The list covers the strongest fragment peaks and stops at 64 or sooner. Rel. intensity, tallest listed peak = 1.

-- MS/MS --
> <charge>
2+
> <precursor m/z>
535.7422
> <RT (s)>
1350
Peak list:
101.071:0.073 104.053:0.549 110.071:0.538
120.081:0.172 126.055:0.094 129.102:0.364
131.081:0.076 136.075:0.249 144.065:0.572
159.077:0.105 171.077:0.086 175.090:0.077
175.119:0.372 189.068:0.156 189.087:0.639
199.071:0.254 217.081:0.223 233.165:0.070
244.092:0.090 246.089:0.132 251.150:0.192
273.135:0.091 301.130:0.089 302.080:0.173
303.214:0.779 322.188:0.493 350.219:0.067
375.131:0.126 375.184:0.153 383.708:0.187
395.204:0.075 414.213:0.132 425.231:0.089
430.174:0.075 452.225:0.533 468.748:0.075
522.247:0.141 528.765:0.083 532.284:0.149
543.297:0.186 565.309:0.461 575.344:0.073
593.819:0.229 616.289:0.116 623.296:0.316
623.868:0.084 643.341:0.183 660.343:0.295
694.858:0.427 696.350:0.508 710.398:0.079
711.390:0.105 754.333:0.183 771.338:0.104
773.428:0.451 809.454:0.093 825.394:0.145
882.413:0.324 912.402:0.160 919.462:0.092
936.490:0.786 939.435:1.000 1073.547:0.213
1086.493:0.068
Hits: {"MGGEMLGGYR": 0.99}
Modifications: none | Intensity explained: 31% | Bond coverage: 8 of 9 | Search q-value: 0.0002 | From protein: Uncharacterized protein (Amuc_0032, B2UL90) | Residues: 35-44 | Taxon: Akkermansia muciniphila | Residues the ladder does not order: G8-Y9
Annotation:
m/z 104.053: immonium M
m/z 136.075: immonium Y
m/z 175.119: y1
m/z 189.068: b2
m/z 244.092: GGE internal
m/z 246.089: b3
m/z 375.131: b4
m/z 395.204: y3
m/z 452.225: y4
m/z 565.309: y5
m/z 696.350: y6
m/z 825.394: y7
m/z 882.413: y8
m/z 939.435: y9
Likely also present: DTCVLHYIQNDKR/3 at m/z 535.60, with b2 217.081, y2 303.214, y4 532.284, y5 660.343, y6 773.428, y7 936.490, y8 1073.547

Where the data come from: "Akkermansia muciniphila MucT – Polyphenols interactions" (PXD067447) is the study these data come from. Organism: Akkermansia muciniphila ATCC BAA-835. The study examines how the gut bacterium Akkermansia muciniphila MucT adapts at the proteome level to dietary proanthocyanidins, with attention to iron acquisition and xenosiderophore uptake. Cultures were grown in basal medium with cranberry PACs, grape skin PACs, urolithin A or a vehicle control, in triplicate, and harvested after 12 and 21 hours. Conditions of this sample: strain: MucT (ATCC BAA-835); material: cells; medium: basal medium; treatment: vehicle control; time: 21 h. Proteolysis was carried out with trypsin. Measured on Orbitrap Exploris 480 (HCD).